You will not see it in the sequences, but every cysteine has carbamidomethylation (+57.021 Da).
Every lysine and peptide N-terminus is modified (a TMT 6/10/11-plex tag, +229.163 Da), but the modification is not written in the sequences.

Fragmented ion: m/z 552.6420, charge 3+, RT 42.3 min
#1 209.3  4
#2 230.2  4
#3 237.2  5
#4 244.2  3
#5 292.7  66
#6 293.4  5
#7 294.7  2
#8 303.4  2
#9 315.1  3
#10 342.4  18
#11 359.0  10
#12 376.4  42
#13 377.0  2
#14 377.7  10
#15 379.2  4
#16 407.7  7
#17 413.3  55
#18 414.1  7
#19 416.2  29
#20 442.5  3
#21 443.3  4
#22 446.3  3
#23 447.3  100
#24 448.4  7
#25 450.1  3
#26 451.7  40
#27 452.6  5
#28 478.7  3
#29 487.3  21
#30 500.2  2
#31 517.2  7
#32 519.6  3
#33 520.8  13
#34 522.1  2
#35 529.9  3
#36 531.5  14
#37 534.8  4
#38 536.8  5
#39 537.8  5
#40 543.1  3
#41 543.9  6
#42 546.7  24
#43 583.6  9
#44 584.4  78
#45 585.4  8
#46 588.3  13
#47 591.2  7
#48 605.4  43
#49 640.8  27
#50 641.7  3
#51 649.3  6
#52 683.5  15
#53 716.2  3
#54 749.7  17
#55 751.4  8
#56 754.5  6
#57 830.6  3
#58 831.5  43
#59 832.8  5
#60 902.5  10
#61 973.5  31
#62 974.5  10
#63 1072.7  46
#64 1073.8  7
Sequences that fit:
* ETQQDAAVHAK: 99%
Chemical formula: C65[13C]8H120N18[15N]2O23 | Theoretical neutral mass: 1654.9044 Da | Precursor mass error: -0.2 ppm | Bond coverage: 8 of 10 | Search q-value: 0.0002 | Source protein: Syntaxin 10 L homeolog (PAPYR_1045, A0ABQ8UV35) | Position in protein: 169-179 | Protein's organism: Paratrimastix pyriformis | Observed mass: 1654.904 Da | Order not fixed by the main ion series: T2-Q3, Q4-D5
Ion assignments:
* 376.4 = y1 +K
* 447.3 = y2 +A
* 584.4 = y3 +H
* 292.7 = y3^2
* 683.5 = y4 +V
* 342.4 = y4^2
* 754.5 = y5 +A
* 377.7 = y5^2
* 413.3 = y6^2 +A
* 534.8 = y8^2 +QD
* 649.3 = y10^2 +TQ
* 588.3 = b3 +ETQ
* 831.5 = b5 +QD
* 416.2 = b5^2
* 902.5 = b6 +A
* 451.7 = b6^2
* 973.5 = b7 +A
* 487.3 = b7^2
* 1072.7 = b8 +V
* 536.8 = b8^2
* 605.4 = b9^2 +H
* 546.7 = parent-18^3
* 448.4 = y2 isotope
* 585.4 = y3 isotope
* 974.5 = b7 isotope
* 1073.8 = b8 isotope

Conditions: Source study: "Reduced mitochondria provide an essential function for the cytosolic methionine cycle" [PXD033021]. Taxon: Paratrimastix pyriformis. The sample: material: cells; tmt channels: differential centrifugation subcellular fractions (LOPIT). The peptides result from digestion with trypsin. Fragmentation was carried out by CID, with Orbitrap Fusion as the instrument. Low-resolution MS/MS; allow 0.5 m/z on fragment masses.